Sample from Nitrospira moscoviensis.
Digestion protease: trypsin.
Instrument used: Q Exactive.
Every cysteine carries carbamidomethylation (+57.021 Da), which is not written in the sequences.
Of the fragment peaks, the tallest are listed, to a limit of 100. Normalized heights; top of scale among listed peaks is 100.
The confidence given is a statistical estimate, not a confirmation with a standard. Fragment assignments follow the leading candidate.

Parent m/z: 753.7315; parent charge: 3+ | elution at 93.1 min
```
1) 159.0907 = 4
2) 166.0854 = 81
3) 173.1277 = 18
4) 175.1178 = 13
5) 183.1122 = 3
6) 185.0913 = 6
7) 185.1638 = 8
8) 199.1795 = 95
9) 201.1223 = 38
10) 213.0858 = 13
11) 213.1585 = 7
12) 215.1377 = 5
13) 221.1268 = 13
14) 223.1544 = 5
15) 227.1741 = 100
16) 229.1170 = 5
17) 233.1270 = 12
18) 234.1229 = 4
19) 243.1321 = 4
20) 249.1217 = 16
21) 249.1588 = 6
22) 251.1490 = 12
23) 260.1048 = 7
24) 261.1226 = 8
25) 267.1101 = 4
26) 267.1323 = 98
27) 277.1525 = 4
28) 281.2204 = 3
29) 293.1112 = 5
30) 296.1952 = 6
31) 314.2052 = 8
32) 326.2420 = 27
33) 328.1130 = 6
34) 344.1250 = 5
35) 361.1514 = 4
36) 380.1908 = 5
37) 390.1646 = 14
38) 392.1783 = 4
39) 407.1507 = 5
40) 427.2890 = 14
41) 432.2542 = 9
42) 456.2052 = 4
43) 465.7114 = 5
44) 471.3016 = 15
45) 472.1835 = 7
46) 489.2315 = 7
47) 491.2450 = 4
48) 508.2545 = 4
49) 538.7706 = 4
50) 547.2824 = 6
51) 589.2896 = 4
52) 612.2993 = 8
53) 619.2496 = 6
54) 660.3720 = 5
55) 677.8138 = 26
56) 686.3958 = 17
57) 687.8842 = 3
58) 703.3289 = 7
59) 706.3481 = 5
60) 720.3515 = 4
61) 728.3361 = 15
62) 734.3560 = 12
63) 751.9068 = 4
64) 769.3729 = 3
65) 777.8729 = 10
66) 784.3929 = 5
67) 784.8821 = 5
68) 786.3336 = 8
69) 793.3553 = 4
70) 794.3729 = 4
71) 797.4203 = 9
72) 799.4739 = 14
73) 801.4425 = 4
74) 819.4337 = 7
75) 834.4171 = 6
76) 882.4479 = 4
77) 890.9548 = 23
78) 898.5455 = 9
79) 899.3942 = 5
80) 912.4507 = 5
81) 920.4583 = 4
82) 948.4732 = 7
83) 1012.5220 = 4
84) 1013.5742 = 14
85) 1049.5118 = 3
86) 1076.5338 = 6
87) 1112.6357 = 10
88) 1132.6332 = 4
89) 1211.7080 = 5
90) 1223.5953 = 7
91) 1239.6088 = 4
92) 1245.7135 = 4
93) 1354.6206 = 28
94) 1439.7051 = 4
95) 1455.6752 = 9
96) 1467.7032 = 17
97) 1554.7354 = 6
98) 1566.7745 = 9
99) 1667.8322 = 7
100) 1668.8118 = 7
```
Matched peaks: 166.0854 [y1 +F]; 267.1323 [y2 +T]; 227.1741 [b2 +II]; 326.2420 [b3 +V]; 427.2890 [b4 +T]; 1132.6332 [b10]; 1245.7135 [b11 +L]; 687.8842 [b12^2 +E]; 751.9068 [b13^2 +Q]; 890.9548 [b15^2 +YD]; 249.1217 [y2-H2O]; 882.4479 [b15-NH3^2]; 199.1795 [a2]; 173.1277 [int(VT-CO)]; 183.1122 [int(VT-H2O)]; 185.0913 [int(PD-CO)]; 185.1638 [int(IV-CO)]; 201.1223 [int(VT)]; 213.0858 [int(PD)]; 213.1585 [int(IV)]; 215.1377 [int(LE-CO)]; 223.1544 [int(LH-CO)]; 229.1170 [int(DL)]; 243.1321 [int(LE)]; 251.1490 [int(LH)]; 296.1952 [int(IVT-H2O)]; 314.2052 [int(IVT)]; 328.1130 [int(PDD)]; 380.1908 [int(HLE)]; 392.1783 [int(YDL)]; 407.1507 [int(QYD)]; 456.2052 [int(PDDK)]; 491.2450 [int(YDLV)]; 706.3481 [int(PDDKLH)]
Sequence: IIVTPDDKLHLEQYDLVTF 99%
Modified residues: none; Formula: C105H163N23O32; Calculated mass: 2258.1835 Da; Share of listed intensity explained: 56%; Backbone bonds with an ion: 10 of 18; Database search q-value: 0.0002; From protein: Ribonuclease G (rng, A0A0K2G8M1); Position in protein: 484-502; Taxon: Nitrospira moscoviensis; Measured neutral mass: 2258.173 Da; Residues the ladder does not order: P5-H10, Y14-D15, L16-V17
Further peaks fit a co-eluting peptide: ETMQFFDKYGYPYEVVDVLSQPAKR, charge 4, m/z 753.37; its peaks: 175.1178 [y1]; 471.3016 [y4]; 799.4739 [y7]; 898.5455 [y8]; 1013.5742 [y9]; 1112.6357 [y10]; 1211.7080 [y11]